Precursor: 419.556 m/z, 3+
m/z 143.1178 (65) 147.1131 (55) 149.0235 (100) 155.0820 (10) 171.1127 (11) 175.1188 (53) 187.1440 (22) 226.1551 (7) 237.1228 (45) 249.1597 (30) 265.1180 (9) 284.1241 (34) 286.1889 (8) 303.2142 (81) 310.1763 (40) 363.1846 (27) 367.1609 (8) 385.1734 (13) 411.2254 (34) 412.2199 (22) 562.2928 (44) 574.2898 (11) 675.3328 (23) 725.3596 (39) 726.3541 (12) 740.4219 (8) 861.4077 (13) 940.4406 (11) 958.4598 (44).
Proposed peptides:
- AVKPGETYTYK | confident
PTMs: none
Calculated monoisotopic mass: 1255.6449 Da
Explained intensity: 43%
Organism: Equus caballus
Neutral mass: 1255.646 Da
Fragment annotation:
y1	147.1131
y2	310.1763
y3	411.2254
y4	574.2898
y5	675.3328
y7	861.4077
y8	958.4598
b2	171.1127
y8-H2O	940.4406
a2	143.1178
internal PGE	284.1241
internal PGET	385.1734
internal KPGE	412.2199

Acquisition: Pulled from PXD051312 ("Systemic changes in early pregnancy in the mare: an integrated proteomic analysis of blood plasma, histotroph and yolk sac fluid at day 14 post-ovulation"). Species: Equus caballus. Protein digestion was performed with trypsin. Fragmentation used: HCD.